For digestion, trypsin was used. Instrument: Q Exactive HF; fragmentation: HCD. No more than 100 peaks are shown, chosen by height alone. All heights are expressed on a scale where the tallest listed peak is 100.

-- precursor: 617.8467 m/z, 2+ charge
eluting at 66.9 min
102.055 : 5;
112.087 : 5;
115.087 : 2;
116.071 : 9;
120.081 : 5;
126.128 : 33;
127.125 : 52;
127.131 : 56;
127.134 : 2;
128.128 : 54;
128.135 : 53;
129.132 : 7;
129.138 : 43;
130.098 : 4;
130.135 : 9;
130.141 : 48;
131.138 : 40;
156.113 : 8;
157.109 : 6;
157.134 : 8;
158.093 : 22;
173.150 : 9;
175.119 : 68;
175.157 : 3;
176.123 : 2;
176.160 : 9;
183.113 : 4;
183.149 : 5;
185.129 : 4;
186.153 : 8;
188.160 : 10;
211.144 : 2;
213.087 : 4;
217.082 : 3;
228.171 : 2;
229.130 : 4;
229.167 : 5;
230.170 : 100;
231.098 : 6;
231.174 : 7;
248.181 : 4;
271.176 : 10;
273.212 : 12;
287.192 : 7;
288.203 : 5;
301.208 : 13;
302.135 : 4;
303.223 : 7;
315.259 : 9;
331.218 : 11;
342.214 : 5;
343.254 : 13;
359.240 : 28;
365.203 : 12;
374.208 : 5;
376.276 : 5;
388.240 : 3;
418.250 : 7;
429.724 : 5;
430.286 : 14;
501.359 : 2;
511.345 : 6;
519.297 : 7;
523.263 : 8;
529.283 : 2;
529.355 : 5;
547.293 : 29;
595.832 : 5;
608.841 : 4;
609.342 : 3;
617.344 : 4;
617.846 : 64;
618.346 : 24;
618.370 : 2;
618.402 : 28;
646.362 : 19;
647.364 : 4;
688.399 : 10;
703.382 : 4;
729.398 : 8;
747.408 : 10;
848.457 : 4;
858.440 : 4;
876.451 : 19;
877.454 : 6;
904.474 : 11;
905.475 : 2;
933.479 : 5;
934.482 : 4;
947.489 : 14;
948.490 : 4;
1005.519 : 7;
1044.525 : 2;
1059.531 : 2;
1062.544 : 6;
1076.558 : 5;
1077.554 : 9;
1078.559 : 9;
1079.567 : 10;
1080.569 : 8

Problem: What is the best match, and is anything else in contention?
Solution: [TMT6plex]-TSEVTEALR
Reliability: 0.99

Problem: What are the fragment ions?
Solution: 230.17 (cleaved tag), 175.12 (y1), 617.85 (parent^2), 127.13 (reporter ion), 128.13 (reporter ion), 128.14 (reporter ion), 127.13 (reporter ion), 130.14 (reporter ion), 129.14 (reporter ion), 131.14 (reporter ion), 126.13 (reporter ion), 547.29 (b3), 359.24 (y3), 618.35 (parent^2 isotope), 158.09 (y1-NH3), 876.45 (b6), 646.36 (b4), 947.49 (b7), 904.47 (y8), 331.22 (b1), 688.40 (y6), 271.18 (y2-NH3), 747.41 (b5), 130.14 (reporter ion), 157.13 (AL-CO internal), 729.40 (b5-H2O), 231.17 (cleaved tag isotope), 303.22 (a1), 519.30 (a3), 129.13 (reporter ion), 418.25 (b2), 157.11 (y1-H2O), 877.45 (b6 isotope), 231.10 (TE internal), 102.06 (immonium E), 112.09 (immonium R-NH3), 288.20 (y2), 342.21 (y3-NH3), 858.44 (b6-H2O), 185.13 (AL internal), 948.49 (b7 isotope), 848.46 (a6), 608.84 (parent-H2O^2), 647.36 (b4 isotope), 213.09 (TE-H2O internal), 302.14 (TEA internal), 609.34 (parent-H2O^2 isotope), 217.08 (SE internal), 529.28 (b3-H2O), 905.48 (y8 isotope), 127.13 (reporter ion), 618.37 (a4), 176.12 (y1 isotope)

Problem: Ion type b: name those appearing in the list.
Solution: b1, b2, b3, b4, b5, b6 and b7.